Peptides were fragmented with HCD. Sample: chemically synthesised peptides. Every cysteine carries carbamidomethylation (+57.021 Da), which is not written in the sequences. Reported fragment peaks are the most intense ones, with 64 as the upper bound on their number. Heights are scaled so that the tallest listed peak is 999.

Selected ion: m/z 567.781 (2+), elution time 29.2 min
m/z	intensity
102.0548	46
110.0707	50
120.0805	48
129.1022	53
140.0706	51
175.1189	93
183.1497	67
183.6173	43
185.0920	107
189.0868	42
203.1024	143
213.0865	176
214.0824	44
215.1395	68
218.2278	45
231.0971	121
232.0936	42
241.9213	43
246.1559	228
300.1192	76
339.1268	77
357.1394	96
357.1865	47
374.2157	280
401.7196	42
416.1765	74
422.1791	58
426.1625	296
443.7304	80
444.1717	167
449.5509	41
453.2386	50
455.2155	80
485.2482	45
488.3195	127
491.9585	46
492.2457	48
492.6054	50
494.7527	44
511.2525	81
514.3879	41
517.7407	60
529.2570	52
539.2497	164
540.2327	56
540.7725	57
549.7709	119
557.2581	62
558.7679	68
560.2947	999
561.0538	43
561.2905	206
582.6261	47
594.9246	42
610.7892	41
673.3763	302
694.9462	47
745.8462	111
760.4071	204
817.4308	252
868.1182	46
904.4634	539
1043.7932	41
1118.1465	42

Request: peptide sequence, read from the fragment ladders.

The precursor's neutral mass is 1133.547 Da, given m/z 567.781 and charge 2+.

From a start of water plus a proton (19.018), the y ions read from the C-terminal end:
y1 175.1189: +156.1011 = R
y2 246.1559: +71.0370 = A
y3 374.2157: +128.0598 = Q
y4 560.2947: +186.0790 = W
y5 673.3763: +113.0816 = L/I
y6 760.4071: +87.0308 = S
y7 817.4308: +57.0237 = G
y8 904.4634: +87.0326 = S
From the last y ion to the intact peptide (MH+): 230.09 = a gap that may be E + T, or M + V (this step gives no order)

Sequence with mass gaps: (230.09 Da)SGSLWQAR. Leu and Ile weigh the same, so both are written L.

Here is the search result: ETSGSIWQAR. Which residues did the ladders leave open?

230.09 = ET (calculated 230.090)
The whole peptide comes to 1133.547 Da, against 1133.547 measured.

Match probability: 99%
Peak labels: 175.1189 = y1 | 246.1559 = y2 | 374.2157 = y3 | 560.2947 = y4 | 673.3763 = y5 | 760.4071 = y6 | 817.4308 = y7 | 904.4634 = y8 | 231.0971 = b2 | 357.1865 = y3-NH3 | 443.7304 = y8-H2O(2+) | 213.0865 = b2-H2O | 300.1192 = b3-H2O | 357.1394 = b4-H2O | 444.1717 = b5-H2O | 557.2581 = b6-H2O | 102.0548 = a1 | 203.1024 = a2 | 189.0868 = TS internal | 214.0824 = SGS-H2O internal | 232.0936 = SGS internal